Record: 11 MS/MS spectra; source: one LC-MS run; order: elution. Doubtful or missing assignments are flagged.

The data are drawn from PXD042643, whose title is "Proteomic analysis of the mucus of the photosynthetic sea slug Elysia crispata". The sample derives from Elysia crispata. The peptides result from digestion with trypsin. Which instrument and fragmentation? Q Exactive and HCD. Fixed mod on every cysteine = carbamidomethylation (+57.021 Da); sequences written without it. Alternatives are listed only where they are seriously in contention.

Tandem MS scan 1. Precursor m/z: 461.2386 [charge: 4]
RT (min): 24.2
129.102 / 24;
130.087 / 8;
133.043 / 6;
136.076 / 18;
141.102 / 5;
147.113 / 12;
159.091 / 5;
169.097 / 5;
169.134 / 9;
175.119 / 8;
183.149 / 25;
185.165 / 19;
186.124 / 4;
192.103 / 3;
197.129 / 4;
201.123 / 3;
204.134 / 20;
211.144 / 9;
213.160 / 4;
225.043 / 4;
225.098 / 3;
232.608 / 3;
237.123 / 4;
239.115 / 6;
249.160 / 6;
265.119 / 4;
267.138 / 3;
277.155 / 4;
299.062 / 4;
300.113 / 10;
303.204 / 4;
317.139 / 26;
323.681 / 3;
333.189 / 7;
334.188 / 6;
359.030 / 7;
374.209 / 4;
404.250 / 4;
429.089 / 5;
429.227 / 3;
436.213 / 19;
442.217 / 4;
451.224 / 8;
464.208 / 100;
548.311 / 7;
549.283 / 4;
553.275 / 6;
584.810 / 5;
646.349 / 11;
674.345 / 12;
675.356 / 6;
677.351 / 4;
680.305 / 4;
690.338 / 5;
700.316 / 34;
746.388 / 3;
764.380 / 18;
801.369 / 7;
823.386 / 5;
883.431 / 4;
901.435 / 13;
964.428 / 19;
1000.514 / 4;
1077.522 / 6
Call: CRFPIAPVHSEGSTVGK
Confidence in the match: 99%
Mass error: -0.1 ppm
Taxon: Elysia crispata
Observed mass: 1840.925 Da
Fragment ions: [(129.102, "y1-H2O"), (130.087, "y1-NH3"), (133.043, "a1"), (141.102, "int. AP-CO"), (147.113, "y1"), (169.097, "int. AP"), (169.134, "int. PV-CO"), (183.149, "int. PI-CO"), (186.124, "y2-H2O"), (197.129, "int. PV"), (201.123, "int. TV"), (204.134, "y2"), (211.144, "int. PI"), (225.098, "int. HS"), (232.608, "b3++"), (300.113, "b2-NH3"), (303.204, "y3"), (317.139, "b2"), (334.188, "int. PVH"), (404.250, "y4"), (436.213, "a3"), (442.217, "y9-H2O++"), (451.224, "y9++"), (464.208, "b3"), (548.311, "y6"), (549.283, "y11++"), (584.810, "y12++"), (646.349, "a5"), (674.345, "b5"), (677.351, "y7"), (764.380, "y8"), (883.431, "y9-H2O"), (901.435, "y9"), (1000.514, "y10")]

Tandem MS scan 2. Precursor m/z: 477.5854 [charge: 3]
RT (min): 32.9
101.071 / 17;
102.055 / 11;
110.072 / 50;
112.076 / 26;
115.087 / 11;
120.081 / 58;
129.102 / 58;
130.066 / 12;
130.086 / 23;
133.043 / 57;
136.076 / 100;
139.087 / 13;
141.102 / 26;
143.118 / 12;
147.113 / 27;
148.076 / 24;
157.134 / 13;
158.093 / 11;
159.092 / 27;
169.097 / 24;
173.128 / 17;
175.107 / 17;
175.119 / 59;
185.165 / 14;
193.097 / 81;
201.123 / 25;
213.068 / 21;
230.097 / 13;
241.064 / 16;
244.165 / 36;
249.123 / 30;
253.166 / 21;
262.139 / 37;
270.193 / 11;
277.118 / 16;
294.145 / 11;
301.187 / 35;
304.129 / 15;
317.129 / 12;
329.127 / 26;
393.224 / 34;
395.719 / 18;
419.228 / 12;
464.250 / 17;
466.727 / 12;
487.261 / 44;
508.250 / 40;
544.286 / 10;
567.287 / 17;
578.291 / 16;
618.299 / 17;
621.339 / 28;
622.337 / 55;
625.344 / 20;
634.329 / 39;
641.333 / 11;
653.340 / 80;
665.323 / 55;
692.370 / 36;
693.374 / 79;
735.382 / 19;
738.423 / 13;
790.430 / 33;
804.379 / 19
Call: IRYYGLSNYGPK
Confidence in the match: 99%
Mass error: -0.7 ppm
Taxon: Elysia crispata
Observed mass: 1429.734 Da
Fragment ions: [(129.102, "y1-H2O"), (130.086, "y1-NH3"), (136.076, "imm. Y"), (147.113, "y1"), (244.165, "y2"), (253.166, "b2-NH3"), (270.193, "b2"), (301.187, "y3"), (464.250, "y4"), (578.291, "y5"), (625.344, "a5"), (653.340, "b5"), (665.323, "y6")]

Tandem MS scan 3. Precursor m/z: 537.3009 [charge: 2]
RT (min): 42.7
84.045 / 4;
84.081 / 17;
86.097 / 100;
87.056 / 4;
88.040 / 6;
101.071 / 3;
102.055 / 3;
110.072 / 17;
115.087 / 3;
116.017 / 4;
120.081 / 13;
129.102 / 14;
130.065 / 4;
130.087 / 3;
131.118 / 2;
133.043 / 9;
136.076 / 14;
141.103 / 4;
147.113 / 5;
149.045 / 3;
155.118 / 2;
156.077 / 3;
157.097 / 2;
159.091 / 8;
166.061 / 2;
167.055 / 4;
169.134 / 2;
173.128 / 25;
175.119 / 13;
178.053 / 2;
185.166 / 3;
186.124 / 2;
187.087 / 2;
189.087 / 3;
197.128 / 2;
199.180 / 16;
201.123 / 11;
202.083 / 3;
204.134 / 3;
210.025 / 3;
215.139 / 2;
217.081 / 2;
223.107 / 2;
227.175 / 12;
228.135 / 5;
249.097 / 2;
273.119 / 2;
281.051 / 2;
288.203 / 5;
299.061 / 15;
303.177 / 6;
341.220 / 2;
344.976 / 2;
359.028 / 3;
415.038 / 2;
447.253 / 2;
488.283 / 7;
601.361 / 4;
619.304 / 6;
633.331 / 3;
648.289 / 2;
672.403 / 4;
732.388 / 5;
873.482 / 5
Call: SLSNAIAELR
Confidence in the match: 99%
Mass error: -0.4 ppm
Taxon: Elysia crispata
Observed mass: 1072.587 Da
Fragment ions: [(84.045, "imm. E-H2O"), (86.097, "imm. L/I"), (87.056, "imm. N"), (102.055, "imm. E"), (173.128, "a2"), (175.119, "y1"), (201.123, "b2"), (273.119, "int. SNA"), (288.203, "y2"), (488.283, "y4"), (601.361, "y5"), (672.403, "y6"), (873.482, "y8")]

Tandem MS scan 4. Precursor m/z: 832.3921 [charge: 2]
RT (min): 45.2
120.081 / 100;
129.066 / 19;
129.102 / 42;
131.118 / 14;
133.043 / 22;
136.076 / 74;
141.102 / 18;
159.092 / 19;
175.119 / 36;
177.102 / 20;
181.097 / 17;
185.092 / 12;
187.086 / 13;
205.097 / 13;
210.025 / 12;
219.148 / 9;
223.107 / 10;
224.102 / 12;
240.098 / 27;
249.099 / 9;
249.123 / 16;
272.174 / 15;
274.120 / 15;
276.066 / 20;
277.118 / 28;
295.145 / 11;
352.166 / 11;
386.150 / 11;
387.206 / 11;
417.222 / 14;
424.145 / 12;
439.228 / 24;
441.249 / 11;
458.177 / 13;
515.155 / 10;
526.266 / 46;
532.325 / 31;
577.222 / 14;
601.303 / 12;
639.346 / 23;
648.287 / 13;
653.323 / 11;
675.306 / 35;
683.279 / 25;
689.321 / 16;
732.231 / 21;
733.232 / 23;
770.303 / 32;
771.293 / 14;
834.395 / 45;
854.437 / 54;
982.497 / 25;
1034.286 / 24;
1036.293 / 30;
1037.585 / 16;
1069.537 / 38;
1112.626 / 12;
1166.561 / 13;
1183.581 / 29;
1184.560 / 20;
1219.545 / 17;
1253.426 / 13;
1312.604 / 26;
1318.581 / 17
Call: GFFENSQSQLSYTR
Confidence in the match: 99%
Mass error: +3.5 ppm
Taxon: Elysia crispata
Observed mass: 1662.770 Da
Fragment ions: [(120.081, "imm. F"), (136.076, "imm. Y"), (175.119, "y1"), (177.102, "a2"), (187.086, "b2-H2O"), (205.097, "b2"), (352.166, "b3"), (439.228, "y3"), (526.266, "y4"), (639.346, "y5"), (854.437, "y7"), (982.497, "y8"), (1069.537, "y9"), (1183.581, "y10"), (1312.604, "y11")]

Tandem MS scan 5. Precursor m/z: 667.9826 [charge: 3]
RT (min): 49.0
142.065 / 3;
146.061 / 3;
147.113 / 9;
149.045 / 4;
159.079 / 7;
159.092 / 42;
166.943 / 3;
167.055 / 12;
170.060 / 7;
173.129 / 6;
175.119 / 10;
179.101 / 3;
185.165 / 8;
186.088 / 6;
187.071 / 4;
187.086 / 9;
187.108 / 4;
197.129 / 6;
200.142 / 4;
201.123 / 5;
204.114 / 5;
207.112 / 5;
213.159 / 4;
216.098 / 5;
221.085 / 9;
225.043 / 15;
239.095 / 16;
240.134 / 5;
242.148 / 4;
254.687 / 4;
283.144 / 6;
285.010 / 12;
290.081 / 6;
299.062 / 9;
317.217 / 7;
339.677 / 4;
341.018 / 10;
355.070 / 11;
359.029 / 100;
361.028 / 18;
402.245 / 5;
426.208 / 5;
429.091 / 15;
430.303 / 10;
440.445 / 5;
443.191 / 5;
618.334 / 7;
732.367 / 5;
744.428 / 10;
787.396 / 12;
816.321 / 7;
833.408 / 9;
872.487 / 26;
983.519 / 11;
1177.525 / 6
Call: ASAECEPAWQGAGQEIGLK
Confidence in the match: 90%
Mass error: -0.1 ppm
Taxon: Elysia crispata
Observed mass: 2000.926 Da
Fragment ions: [(147.113, "y1"), (159.079, "b2"), (159.092, "imm. W"), (186.088, "int. GAG"), (317.217, "y3"), (430.303, "y4"), (744.428, "y7"), (816.321, "b8"), (872.487, "y9"), (983.519, "y10-NH3")]

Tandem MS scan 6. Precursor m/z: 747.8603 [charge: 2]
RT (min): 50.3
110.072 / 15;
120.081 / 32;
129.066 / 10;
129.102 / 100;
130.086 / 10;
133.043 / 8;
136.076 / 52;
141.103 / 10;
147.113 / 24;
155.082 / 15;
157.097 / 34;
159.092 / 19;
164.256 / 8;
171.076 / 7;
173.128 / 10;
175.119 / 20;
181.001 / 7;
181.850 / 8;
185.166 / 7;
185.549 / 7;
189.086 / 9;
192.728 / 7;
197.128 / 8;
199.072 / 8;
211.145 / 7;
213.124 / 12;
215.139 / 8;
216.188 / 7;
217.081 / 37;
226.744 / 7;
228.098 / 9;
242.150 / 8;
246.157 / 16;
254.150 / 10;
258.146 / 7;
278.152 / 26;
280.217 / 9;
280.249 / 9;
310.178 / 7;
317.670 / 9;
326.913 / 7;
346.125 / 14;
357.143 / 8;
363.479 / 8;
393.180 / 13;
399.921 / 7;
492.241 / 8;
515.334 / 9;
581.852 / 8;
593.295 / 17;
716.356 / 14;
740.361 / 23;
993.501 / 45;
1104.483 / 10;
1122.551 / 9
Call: GVTDEPGVFTVDMK
Confidence in the match: 99%
Mass error: -0.8 ppm
Observed mass: 1493.706 Da
Fragment ions: [(120.081, "imm. F"), (129.102, "a2"), (130.086, "y1-NH3"), (147.113, "y1"), (155.082, "int. PG"), (157.097, "b2"), (189.086, "int. TD-CO"), (199.072, "int. TD-H2O"), (217.081, "int. TD"), (254.150, "int. PGV"), (258.146, "b3"), (278.152, "y2"), (346.125, "int. TDE"), (393.180, "y3"), (492.241, "y4"), (593.295, "y5"), (740.361, "y6"), (993.501, "y9"), (1122.551, "y10")]

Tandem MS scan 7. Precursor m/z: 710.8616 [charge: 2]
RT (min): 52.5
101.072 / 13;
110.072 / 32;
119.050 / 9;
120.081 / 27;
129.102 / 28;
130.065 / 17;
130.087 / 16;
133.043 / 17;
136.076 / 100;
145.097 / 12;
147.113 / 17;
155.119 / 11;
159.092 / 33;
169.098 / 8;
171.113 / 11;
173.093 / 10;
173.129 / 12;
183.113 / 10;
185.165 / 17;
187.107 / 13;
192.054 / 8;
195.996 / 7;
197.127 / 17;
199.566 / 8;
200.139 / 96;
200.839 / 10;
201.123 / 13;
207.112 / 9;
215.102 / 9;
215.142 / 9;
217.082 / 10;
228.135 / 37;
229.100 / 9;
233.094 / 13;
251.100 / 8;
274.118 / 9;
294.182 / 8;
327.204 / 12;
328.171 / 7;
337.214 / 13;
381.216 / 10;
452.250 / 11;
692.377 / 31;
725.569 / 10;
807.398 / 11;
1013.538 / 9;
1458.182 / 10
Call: NIVATDDPMVAFK
Confidence in the match: 99%
Mass error: +1.3 ppm
Taxon: Elysia crispata
Observed mass: 1419.709 Da
Fragment ions: [(120.081, "imm. F"), (129.102, "y1-H2O"), (130.087, "y1-NH3"), (147.113, "y1"), (200.139, "a2"), (228.135, "b2"), (294.182, "y2"), (327.204, "b3"), (328.171, "int. PMV"), (381.216, "b4-NH3"), (692.377, "y6"), (807.398, "y7")]

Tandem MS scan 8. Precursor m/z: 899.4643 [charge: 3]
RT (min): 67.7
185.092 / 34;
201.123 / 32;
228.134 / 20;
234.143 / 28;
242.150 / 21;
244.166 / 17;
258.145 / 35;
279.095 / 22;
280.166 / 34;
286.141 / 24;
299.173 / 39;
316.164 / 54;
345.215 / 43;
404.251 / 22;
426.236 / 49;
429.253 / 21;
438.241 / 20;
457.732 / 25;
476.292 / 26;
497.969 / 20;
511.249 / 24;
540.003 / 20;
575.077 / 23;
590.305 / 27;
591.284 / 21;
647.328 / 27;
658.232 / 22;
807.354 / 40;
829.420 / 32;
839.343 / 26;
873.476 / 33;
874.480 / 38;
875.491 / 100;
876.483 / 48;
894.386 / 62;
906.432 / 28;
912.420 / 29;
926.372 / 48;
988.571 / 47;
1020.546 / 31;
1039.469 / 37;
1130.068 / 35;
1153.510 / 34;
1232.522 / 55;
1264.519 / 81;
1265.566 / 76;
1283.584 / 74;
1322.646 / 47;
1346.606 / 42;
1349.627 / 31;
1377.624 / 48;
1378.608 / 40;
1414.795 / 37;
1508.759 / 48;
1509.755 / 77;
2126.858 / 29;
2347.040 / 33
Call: GLQVVEHCCSIPSLQLGETIAGISK
Confidence in the match: 90%
Mass error: +1.4 ppm
Taxon: Elysia crispata
Observed mass: 2695.371 Da
Fragment ions: [(234.143, "y2"), (242.150, "int. IAG"), (258.145, "int. GIS"), (299.173, "b3"), (345.215, "y7++"), (404.251, "y4"), (426.236, "int. PSLQ"), (438.241, "y9++"), (875.491, "y9"), (988.571, "y10"), (1265.566, "b11-H2O"), (1283.584, "b11")]

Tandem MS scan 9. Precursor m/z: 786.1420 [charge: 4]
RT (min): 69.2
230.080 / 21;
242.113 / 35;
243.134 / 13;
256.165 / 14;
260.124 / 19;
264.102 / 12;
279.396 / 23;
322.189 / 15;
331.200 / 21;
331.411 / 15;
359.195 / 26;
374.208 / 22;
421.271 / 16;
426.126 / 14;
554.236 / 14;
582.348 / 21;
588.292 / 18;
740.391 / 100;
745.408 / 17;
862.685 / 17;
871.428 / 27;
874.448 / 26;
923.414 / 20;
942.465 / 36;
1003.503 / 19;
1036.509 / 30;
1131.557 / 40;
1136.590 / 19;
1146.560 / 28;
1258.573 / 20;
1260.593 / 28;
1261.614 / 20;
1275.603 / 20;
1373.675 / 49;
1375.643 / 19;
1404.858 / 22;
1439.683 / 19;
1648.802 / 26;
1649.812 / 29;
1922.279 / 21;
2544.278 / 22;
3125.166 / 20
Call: TTGVVLDAGDGVTHAVPIYEGFAMPHSIMR
Confidence in the match: 90%
Mass error: -1.1 ppm
Taxon: Elysia crispata
Observed mass: 3140.539 Da
Fragment ions: [(230.080, "int. GDG"), (242.113, "b3-H2O"), (256.165, "int. GVV"), (260.124, "b3"), (331.200, "a4"), (359.195, "b4"), (374.208, "int. PIY"), (740.391, "y6"), (871.428, "y7"), (874.448, "y15++"), (942.465, "y8"), (1146.560, "y10"), (1258.573, "y11-NH3"), (1275.603, "y11"), (1648.802, "y14"), (1649.812, "y14 iso1")]

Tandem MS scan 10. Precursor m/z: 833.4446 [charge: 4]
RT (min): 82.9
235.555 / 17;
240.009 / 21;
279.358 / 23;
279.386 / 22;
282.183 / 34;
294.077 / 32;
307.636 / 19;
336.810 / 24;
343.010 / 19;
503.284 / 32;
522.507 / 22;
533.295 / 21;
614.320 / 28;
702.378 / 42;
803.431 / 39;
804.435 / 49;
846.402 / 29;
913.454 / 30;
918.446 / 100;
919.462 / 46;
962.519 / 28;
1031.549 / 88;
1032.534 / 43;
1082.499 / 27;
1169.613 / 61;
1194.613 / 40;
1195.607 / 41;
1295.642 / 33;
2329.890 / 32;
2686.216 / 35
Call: LISLKDLHEQALQFSQALTYLDTAQQEVK
Confidence in the match: 90%
Mass error: -0.4 ppm
Taxon: Elysia crispata
Observed mass: 3329.749 Da
Fragment ions: [(503.284, "y4"), (614.320, "y5-NH3"), (702.378, "y6"), (803.431, "y7"), (918.446, "y8"), (1031.549, "y9"), (1194.613, "y10"), (1195.607, "y10 iso1"), (1295.642, "y11")]

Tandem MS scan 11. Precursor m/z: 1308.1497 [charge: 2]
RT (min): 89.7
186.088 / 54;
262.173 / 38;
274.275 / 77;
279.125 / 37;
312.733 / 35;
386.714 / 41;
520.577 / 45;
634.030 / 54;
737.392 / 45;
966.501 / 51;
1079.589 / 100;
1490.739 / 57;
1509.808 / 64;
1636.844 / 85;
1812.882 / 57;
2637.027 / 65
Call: GQVAFDDFVQCAVVLQTLTNSFR
Confidence in the match: 60%
Observed mass: 2614.285 Da
Fragment ions: [(186.088, "b2"), (737.392, "y6"), (966.501, "y8"), (1079.589, "y9"), (1636.844, "y14")]